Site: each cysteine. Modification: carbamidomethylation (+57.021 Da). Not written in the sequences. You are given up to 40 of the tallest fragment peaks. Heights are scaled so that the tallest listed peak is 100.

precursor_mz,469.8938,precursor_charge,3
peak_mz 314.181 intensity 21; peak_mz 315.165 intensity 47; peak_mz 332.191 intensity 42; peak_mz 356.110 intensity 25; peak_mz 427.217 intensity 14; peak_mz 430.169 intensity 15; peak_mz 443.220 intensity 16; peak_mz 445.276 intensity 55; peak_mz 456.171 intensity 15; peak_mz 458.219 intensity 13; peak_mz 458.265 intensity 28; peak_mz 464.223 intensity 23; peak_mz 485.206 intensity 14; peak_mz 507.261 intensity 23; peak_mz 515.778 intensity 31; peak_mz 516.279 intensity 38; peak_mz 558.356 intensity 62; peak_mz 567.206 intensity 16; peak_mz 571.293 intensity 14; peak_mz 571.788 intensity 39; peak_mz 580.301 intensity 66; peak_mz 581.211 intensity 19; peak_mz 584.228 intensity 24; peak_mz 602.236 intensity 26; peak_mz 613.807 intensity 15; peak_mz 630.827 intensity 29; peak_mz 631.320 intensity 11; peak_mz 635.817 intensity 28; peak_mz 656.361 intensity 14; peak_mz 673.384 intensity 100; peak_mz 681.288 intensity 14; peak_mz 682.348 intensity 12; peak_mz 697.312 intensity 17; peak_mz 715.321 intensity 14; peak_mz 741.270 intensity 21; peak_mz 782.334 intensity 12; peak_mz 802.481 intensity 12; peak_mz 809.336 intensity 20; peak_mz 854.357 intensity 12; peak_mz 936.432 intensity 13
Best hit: M(+15.99)TEDNKDLIQGK
Confidence: confident, 99%
Molecular formula: C57H98N16O23S; Precursor error: -8.2 ppm; Matched intensity: 61%; Protein: Protein disulfide-isomerase A3 (PDIA3, P30101); Organism: Homo sapiens; Neutral mass: 1406.660 Da; Peptide ends: one end was not made by the enzyme; Order not fixed by the main ion series: N5-K6, Q10-K12
Peak annotations: 332.19 -> y3, 445.28 -> y4, 558.36 -> y5, 673.38 -> y6, 458.27 -> y8++, 515.78 -> y9++, 580.30 -> y10++, 630.83 -> y11++, 314.18 -> y3-H2O, 315.17 -> y3-NH3, 656.36 -> y6-NH3, 507.26 -> y9-NH3++, 571.29 -> y10-H2O++, 571.79 -> y10-NH3++, 464.22 -> precursor-NH3+++, 516.28 -> y9++ 13C

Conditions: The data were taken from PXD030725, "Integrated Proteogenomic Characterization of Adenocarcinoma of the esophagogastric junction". Sample: Homo sapiens. Recorded for this sample: material: esophagogastric junction tissue. The proteins underwent trypsin digestion. Data acquired on autoflex.